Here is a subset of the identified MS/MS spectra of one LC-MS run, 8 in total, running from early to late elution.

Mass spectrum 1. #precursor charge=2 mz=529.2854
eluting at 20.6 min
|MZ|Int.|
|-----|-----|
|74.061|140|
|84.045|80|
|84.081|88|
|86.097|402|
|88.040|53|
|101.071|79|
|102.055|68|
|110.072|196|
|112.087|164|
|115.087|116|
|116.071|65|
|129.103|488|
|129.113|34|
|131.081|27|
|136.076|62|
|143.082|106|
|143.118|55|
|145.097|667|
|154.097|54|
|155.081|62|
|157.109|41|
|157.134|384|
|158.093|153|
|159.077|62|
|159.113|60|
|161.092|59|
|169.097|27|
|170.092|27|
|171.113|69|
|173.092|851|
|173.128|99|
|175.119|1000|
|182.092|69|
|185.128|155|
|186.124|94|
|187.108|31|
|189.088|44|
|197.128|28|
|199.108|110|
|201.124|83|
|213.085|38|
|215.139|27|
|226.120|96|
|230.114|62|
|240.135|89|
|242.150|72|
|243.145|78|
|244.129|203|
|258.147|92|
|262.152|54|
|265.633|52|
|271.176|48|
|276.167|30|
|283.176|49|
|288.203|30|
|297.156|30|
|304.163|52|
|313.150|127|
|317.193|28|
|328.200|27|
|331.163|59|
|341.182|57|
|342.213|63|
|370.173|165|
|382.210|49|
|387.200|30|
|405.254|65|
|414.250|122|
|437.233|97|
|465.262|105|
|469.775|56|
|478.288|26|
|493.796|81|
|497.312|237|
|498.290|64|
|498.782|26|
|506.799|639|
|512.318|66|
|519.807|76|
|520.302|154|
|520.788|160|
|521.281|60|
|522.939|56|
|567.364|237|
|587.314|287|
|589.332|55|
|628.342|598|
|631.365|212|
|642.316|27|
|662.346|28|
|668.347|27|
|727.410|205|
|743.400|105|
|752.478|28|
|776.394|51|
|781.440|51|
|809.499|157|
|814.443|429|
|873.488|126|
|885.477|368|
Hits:
  TAASVVDRPAA (99%)
Modifications: none
Theoretical neutral mass: 1056.5564 Da
Protein's organism: Frankia alni
Ions assigned: 161.092 y2, 258.147 y3, 414.250 y4, 628.342 y6, 727.410 y7, 814.443 y8, 885.477 y9, 173.092 b2, 244.129 b3, 331.163 b4, 143.082 y2-H2O, 240.135 y3-H2O, 155.081 b2-H2O, 226.120 b3-H2O, 313.150 b4-H2O, 74.061 a1, 145.097 a2, 230.114 internal-AAS, 88.040 immonium D, 112.087 immonium R-NH3, 129.113 immonium R

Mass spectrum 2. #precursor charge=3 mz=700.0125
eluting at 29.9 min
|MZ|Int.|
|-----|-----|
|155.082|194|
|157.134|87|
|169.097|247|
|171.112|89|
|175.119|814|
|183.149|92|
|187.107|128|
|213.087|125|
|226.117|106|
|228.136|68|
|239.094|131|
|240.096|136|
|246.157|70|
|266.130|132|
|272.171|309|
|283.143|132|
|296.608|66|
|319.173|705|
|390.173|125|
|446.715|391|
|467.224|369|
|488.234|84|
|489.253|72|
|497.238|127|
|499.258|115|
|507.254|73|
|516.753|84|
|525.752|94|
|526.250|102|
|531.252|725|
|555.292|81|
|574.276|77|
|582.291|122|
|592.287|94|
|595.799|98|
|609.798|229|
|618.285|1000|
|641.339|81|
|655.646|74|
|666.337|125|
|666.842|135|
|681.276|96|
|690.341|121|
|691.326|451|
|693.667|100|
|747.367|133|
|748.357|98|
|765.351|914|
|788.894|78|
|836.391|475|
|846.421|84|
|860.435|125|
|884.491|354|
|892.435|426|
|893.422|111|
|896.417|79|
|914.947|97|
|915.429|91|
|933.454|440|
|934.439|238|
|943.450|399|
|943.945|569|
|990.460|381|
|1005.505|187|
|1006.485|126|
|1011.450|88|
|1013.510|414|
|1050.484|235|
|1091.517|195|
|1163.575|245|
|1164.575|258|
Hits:
  LPGHDRSEITGPAFSPDGSR isolated at M+2 (99%)
Modifications: none
Theoretical neutral mass: 2095.0083 Da
Protein's organism: Frankia alni
Ions assigned: 175.119 y1, 319.173 y3, 531.252 y5, 266.130 y5^2, 618.285 y6, 765.351 y7, 836.391 y8, 933.454 y9, 467.224 y9^2, 990.460 y10, 1091.517 y11, 788.894 y15^2, 914.947 y17^2, 943.450 y18^2, 892.435 b8, 446.715 b8^2, 1005.505 b9, 1163.575 b11, 582.291 b11^2, 666.337 b13^2, 915.429 y9-H2O, 934.439 y18-H2O^2, 183.149 a2, 693.667 precursor-NH3^3, 155.082 internal-PG, 169.097 internal-PA, 213.087 internal-PD, 226.117 internal-GPA, 666.842 b13^2 M+1, 943.945 y18^2 M+1, 1164.575 b11 M+1

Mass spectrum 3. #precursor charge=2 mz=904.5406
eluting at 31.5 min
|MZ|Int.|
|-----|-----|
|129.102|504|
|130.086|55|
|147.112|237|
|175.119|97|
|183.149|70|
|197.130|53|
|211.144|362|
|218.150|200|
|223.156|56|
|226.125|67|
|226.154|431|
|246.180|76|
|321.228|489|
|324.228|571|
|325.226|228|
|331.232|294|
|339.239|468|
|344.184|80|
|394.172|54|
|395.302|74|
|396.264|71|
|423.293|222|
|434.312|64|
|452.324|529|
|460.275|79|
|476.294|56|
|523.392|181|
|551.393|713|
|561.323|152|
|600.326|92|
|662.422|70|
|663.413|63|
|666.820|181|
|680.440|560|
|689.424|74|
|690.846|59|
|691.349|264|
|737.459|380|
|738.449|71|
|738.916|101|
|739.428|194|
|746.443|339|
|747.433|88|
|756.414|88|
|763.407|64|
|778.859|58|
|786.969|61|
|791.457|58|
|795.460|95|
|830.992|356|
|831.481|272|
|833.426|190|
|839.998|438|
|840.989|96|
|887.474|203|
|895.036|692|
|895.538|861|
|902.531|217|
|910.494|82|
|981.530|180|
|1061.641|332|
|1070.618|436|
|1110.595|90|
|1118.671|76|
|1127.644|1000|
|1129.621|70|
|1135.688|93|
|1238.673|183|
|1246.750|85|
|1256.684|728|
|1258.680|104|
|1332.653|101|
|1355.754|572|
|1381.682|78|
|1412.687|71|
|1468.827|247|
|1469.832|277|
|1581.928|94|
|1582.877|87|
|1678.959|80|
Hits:
  KPLLVEGPAGVGKTELAK isolated at M+1 (99%)
Modifications: none
Theoretical neutral mass: 1806.0615 Da
Protein's organism: Frankia alni
Ions assigned: 147.112 y1, 218.150 y2, 331.232 y3, 460.275 y4, 561.323 y5, 689.424 y6, 746.443 y7, 902.531 y9, 1070.618 y11, 1127.644 y12, 1256.684 y13, 1355.754 y14, 1468.827 y15, 1581.928 y16, 791.457 y16^2, 1678.959 y17, 839.998 y17^2, 226.154 b2, 339.239 b3, 452.324 b4, 551.393 b5, 680.440 b6, 737.459 b7, 1061.641 b11, 1118.671 b12, 1246.750 b13, 738.916 b15^2, 795.460 b16^2, 830.992 b17^2, 129.102 y1-H2O, 130.086 y1-NH3, 1110.595 y12-NH3, 1238.673 y13-H2O, 831.481 y17-NH3^2, 321.228 b3-H2O, 434.312 b4-H2O, 662.422 b6-H2O, 663.413 b6-NH3, 786.969 b16-NH3^2, 895.036 precursor-H2O^2, 895.538 precursor-NH3^2, 183.149 internal-PL-CO, 211.144 internal-PL, 324.228 internal-PLL, 344.184 internal-TEL, 423.293 internal-PLLV, 1469.832 y15 M+1

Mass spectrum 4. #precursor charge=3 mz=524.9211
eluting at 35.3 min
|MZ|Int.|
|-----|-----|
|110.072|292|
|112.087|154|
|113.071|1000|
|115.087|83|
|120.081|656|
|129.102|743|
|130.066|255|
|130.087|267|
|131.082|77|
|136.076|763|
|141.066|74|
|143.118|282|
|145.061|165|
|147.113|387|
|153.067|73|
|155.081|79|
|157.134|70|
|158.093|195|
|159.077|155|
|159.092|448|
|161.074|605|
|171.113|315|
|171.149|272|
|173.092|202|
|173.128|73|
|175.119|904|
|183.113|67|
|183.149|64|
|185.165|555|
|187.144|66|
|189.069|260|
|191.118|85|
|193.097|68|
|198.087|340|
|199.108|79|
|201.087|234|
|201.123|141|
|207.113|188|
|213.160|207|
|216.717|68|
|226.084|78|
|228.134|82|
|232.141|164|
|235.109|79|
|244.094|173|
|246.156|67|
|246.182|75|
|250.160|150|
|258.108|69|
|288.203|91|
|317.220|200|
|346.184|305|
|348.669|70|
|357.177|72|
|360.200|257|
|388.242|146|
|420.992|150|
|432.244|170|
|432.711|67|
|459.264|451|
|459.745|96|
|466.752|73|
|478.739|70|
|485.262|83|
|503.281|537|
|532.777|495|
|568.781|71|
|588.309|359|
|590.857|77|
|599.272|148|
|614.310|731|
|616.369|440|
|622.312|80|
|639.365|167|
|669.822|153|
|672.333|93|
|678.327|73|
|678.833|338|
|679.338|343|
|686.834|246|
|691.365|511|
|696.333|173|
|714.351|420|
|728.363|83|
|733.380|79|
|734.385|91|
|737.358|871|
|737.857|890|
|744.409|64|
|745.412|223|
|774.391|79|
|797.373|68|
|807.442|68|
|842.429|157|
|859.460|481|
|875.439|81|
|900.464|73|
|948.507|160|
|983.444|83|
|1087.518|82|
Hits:
  GSAEYFSVEVDGRR isolated at M+1 (90%)
Modifications: none
Theoretical neutral mass: 1570.7376 Da
Protein's organism: Frankia alni
Ions assigned: 175.119 y1, 388.242 y3, 532.777 y9^2, 614.310 y10^2, 678.833 y11^2, 714.351 y12^2, 145.061 b2, 158.093 y1-NH3, 485.262 y4-H2O, 669.822 y11-H2O^2, 198.087 b3-H2O, 112.087 immonium R-NH3, 120.081 immonium F, 136.076 immonium Y, 679.338 y11^2 M+1

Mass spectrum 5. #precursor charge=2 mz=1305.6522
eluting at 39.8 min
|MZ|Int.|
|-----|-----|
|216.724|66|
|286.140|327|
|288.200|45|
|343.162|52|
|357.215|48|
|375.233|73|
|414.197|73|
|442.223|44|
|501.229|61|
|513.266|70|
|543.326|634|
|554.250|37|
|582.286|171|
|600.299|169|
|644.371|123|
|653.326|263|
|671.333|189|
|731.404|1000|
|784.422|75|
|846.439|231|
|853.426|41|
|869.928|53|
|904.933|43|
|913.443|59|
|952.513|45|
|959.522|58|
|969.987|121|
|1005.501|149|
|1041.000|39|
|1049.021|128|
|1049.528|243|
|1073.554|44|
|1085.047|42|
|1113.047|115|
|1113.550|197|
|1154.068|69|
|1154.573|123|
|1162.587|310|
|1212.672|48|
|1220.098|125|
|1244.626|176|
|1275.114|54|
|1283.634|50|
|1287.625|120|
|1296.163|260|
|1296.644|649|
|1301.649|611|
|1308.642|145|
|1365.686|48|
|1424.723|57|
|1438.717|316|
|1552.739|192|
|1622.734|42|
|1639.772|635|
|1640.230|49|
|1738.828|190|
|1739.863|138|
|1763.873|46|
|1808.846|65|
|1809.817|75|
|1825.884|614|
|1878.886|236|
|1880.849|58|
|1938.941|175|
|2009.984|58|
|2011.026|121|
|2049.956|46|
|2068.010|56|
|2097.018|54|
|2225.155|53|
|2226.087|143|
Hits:
  AVDVGASAISVSNHGGNNLDSTPASIR isolated at M+1 (99%)
Modifications: none
Theoretical neutral mass: 2608.2841 Da
Protein's organism: Frankia alni
Ions assigned: 288.200 y2, 375.233 y3, 543.326 y5, 644.371 y6, 731.404 y7, 846.439 y8, 959.522 y9, 1073.554 y10, 1244.626 y12, 1301.649 y13, 1438.717 y14, 1552.739 y15, 1639.772 y16, 1738.828 y17, 869.928 y17^2, 1825.884 y18, 913.443 y18^2, 1938.941 y19, 969.987 y19^2, 2009.984 y20, 1005.501 y20^2, 2097.018 y21, 1049.021 y21^2, 1113.047 y23^2, 1162.587 y24^2, 1220.098 y25^2, 286.140 b3, 442.223 b5, 513.266 b6, 600.299 b7, 671.333 b8, 784.422 b9, 1308.642 b14, 1365.686 b15, 1763.873 b19, 1878.886 b20, 1283.634 y13-H2O, 1622.734 y16-NH3, 1808.846 y18-NH3, 904.933 y18-NH3^2, 1154.068 y24-NH3^2, 582.286 b7-H2O, 653.326 b8-H2O, 853.426 b10-H2O, 952.513 b11-H2O, 1154.573 b13-NH3, 2049.956 b22-NH3, 1296.163 precursor-H2O^2, 1296.644 precursor-NH3^2, 343.162 internal-NLD, 1049.528 y21^2 M+1, 1113.550 y23^2 M+1

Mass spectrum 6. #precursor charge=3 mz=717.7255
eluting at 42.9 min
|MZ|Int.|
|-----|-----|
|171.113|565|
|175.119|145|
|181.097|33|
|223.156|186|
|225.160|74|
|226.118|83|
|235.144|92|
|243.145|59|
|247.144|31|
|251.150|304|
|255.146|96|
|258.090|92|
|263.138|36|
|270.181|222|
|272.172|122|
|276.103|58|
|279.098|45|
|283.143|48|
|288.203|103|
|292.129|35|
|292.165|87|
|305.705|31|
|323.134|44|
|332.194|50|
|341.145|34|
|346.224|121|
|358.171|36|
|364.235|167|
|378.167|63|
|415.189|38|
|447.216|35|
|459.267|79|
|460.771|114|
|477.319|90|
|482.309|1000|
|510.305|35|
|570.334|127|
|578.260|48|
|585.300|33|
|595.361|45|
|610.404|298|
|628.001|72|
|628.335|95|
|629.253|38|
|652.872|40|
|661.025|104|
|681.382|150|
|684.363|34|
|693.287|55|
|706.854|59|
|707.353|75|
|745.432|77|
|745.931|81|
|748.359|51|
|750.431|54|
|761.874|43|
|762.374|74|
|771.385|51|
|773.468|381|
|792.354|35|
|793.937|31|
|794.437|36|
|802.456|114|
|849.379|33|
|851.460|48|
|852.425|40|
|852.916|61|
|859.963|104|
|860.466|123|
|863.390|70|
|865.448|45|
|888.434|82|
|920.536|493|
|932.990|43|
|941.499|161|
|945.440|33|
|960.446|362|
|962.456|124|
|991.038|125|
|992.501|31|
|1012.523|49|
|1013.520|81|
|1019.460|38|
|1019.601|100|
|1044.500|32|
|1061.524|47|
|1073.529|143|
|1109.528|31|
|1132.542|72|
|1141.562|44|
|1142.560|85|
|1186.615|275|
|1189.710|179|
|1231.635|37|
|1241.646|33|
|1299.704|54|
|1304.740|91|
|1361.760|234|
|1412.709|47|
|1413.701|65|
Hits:
  AVVYDNKGN[Deamidated]GLVFYKPLPR (99%)
Modifications: deamidation on N9
Theoretical neutral mass: 2150.1524 Da
Protein's organism: Frankia alni
Ions assigned: 175.119 y1, 272.172 y2, 482.309 y4, 610.404 y5, 305.705 y5^2, 773.468 y6, 920.536 y7, 460.771 y7^2, 1019.601 y8, 510.305 y8^2, 1189.710 y10, 595.361 y10^2, 1304.740 y11, 652.872 y11^2, 1361.760 y12, 681.382 y12^2, 745.432 y13^2, 802.456 y14^2, 859.963 y15^2, 941.499 y16^2, 628.001 y16^3, 991.038 y17^2, 661.025 y17^3, 171.113 b2, 270.181 b3, 962.456 b9, 1231.635 b12, 771.385 b14^2, 255.146 y2-NH3, 793.937 y14-NH3^2, 851.460 y15-NH3^2, 932.990 y16-NH3^2, 945.440 b9-NH3, 762.374 b14-H2O^2, 235.144 internal-VY-CO, 243.145 internal-NK, 247.144 internal-VF, 263.138 internal-VY, 279.098 internal-YD, 292.165 internal-YK, 358.171 internal-DNK, 378.167 internal-VYD, 628.335 y16^3 M+1, 745.931 y13^2 M+1, 794.437 y14-NH3^2 M+1, 860.466 y15^2 M+1

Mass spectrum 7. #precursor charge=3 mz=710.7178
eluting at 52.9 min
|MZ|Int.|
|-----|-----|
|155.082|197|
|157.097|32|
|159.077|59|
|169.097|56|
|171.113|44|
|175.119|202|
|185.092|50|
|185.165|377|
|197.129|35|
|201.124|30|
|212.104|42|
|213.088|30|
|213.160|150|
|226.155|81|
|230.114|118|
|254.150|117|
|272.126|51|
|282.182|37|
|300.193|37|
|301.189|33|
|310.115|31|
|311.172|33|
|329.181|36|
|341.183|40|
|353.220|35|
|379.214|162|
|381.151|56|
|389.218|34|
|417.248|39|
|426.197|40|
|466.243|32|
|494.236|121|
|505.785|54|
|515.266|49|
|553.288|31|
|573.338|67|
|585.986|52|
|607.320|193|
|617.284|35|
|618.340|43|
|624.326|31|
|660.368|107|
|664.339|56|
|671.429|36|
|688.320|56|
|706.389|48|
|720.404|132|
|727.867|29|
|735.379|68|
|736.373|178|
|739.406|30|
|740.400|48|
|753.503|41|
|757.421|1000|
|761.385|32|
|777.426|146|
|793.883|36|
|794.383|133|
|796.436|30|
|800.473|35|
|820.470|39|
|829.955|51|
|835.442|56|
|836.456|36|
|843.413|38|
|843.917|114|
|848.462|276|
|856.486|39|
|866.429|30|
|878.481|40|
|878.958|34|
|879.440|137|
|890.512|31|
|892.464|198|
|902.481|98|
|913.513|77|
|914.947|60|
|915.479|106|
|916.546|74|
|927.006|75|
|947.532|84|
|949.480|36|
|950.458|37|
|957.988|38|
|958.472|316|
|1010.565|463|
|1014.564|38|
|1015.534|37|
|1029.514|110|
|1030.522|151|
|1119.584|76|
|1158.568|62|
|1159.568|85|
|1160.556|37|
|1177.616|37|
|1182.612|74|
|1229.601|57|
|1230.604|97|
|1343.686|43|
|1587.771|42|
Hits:
  GHDAILLGAVGDPGVPSGVLER isolated at M+1 (99%)
Modifications: none
Theoretical neutral mass: 2128.1277 Da
Protein's organism: Frankia alni
Ions assigned: 175.119 y1, 417.248 y3, 573.338 y5, 660.368 y6, 757.421 y7, 379.214 y7^2, 856.486 y8, 913.513 y9, 1010.565 y10, 505.785 y10^2, 1182.612 y12, 310.115 b3, 381.151 b4, 494.236 b5, 607.320 b6, 720.404 b7, 777.426 b8, 389.218 b8^2, 848.462 b9, 947.532 b10, 1119.584 b12, 739.406 y7-H2O, 740.400 y7-NH3, 466.243 a5, 820.470 a9, 155.082 internal-PG, 157.097 internal-VG, 171.113 internal-LG, 185.092 internal-PS, 185.165 internal-VL-CO, 197.129 internal-VP, 213.088 internal-DP, 213.160 internal-VL, 254.150 internal-PGV, 272.126 internal-VGD, 341.183 internal-GVPS

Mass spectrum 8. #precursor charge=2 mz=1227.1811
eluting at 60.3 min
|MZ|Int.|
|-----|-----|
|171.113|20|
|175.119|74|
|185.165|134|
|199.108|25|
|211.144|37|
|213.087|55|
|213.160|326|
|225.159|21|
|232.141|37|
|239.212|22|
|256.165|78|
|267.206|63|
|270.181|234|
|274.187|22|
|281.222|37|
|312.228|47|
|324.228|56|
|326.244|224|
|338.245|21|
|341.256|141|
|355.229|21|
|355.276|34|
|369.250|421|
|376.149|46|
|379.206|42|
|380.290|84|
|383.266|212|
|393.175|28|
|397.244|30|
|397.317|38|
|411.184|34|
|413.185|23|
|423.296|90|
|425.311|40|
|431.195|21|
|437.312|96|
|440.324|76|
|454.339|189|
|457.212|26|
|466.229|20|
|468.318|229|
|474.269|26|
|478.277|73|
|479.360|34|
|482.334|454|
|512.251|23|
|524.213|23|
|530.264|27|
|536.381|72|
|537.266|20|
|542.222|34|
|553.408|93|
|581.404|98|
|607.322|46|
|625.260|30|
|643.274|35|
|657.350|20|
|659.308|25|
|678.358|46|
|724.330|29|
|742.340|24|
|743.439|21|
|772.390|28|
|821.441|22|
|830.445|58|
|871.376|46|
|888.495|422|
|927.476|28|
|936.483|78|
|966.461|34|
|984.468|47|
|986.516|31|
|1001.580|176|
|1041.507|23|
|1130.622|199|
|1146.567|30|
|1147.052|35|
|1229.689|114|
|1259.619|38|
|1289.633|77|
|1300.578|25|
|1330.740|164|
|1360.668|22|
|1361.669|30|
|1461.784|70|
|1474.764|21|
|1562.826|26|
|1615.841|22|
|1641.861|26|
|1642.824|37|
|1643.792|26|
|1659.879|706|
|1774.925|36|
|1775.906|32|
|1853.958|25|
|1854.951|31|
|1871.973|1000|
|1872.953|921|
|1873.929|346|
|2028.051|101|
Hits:
  LVLVGVPDPTMTVELPLAEVFGR isolated at M+1 (99%)
Modifications: none
Theoretical neutral mass: 2451.3447 Da
Protein's organism: Frankia alni
Ions assigned: 175.119 y1, 232.141 y2, 379.206 y3, 478.277 y4, 607.322 y5, 678.358 y6, 888.495 y8, 1001.580 y9, 1130.622 y10, 1229.689 y11, 1330.740 y12, 1461.784 y13, 1562.826 y14, 1659.879 y15, 830.445 y15^2, 1871.973 y17, 936.483 y17^2, 2028.051 y19, 213.160 b2, 326.244 b3, 425.311 b4, 482.334 b5, 581.404 b6, 1641.861 y15-H2O, 821.441 y15-H2O^2, 1853.958 y17-H2O, 927.476 y17-H2O^2, 185.165 a2, 397.317 a4, 454.339 a5, 553.408 a6, 171.113 internal-PT-CO, 199.108 internal-PT, 211.144 internal-LP, 213.087 internal-PD, 256.165 internal-VGV, 270.181 internal-LVG, 312.228 internal-VLV, 324.228 internal-LPL, 369.250 internal-VLVG, 431.195 internal-PTMT, 530.264 internal-PTMTV, 643.274 internal-PDPTMT, 659.308 internal-PTMTVE, 1854.951 y17-H2O M+1

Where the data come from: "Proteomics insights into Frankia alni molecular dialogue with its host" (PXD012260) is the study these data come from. Species sampled: Frankia alni ACN14a. Conditions of this sample: strain: ACN14a. The proteins were cleaved with trypsin. MS/MS acquired on Q Exactive.